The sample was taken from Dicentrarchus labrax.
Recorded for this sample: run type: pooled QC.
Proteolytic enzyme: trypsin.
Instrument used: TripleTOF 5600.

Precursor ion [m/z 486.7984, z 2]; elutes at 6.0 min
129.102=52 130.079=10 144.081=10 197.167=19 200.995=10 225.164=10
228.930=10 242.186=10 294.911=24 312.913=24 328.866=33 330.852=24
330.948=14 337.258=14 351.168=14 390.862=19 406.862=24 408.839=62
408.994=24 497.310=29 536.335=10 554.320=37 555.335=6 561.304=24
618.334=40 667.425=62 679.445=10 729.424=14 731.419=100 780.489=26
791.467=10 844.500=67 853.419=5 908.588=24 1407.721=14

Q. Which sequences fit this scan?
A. KLLGPLGM(ox)K (very strong, 99%)

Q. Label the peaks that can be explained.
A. 129.102 [y1-H2O] | 225.164 [b2-NH3] | 242.186 [b2] | 337.258 [b3-H2O] | 351.168 [y3] | 497.310 [y5-CH4SO] | 561.304 [y5] | 618.334 [y6] | 679.445 [b7] | 731.419 [y7] | 844.500 [y8]